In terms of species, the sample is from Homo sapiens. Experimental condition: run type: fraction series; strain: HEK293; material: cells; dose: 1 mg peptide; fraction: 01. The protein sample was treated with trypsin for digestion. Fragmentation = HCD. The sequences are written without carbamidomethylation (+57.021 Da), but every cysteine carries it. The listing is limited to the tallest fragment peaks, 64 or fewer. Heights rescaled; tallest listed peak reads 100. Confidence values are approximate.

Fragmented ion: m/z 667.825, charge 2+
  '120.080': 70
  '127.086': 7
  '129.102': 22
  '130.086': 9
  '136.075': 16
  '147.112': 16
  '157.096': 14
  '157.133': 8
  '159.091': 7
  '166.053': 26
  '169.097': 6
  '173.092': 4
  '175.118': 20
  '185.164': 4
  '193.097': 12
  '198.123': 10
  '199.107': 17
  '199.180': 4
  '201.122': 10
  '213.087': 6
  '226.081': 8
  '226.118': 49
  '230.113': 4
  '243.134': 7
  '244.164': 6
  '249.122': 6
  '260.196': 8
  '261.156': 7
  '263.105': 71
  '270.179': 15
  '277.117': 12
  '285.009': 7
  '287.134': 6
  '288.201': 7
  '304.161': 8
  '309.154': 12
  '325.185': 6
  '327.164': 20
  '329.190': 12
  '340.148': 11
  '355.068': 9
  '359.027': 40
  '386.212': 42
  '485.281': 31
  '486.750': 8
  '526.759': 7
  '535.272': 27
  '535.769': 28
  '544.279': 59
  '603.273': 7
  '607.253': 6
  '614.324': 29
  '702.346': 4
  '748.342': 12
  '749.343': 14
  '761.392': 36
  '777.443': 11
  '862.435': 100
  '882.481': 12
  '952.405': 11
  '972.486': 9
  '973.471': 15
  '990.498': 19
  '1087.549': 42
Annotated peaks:
  175.118 y1 +R
  329.190 y3 +PG
  386.212 y4 +G
  485.281 y5 +V
  614.324 y6 +E
  761.392 y7 +F
  862.435 y8 +T
  990.498 y9 +Q
  1087.549 y10 +P
  544.279 y10++
  972.486 y9-H2O
  973.471 y9-NH3
  486.750 y9-H2O++
  535.272 y10-H2O++
  535.769 y10-NH3++
  129.102 int VG-CO
  157.096 int VG
  198.123 int PQ-CO
  226.118 int PQ
  230.113 int QT
  249.122 int TF
  277.117 int FE
  309.154 int PQT-H2O
  327.164 int PQT
  603.273 int PQTFE
  702.346 int PQTFEV
  120.080 imm(F)
Best hit: (+43.01)-GFPQTFEVGPGR (99%)
Modifications: carbamylation on the N-terminus
Calculated mass: 1333.6415 Da
Matched intensity: 62%
Cleavages seen: 9 of 11
Protein: Malonyl-CoA-acyl carrier protein transacylase, mitochondrial (MCAT, Q8IVS2)
Protein positions: 341-352
Species: Homo sapiens
Measured neutral mass: 1333.635 Da
Stretches of unproven order: G1-F2, P10-G11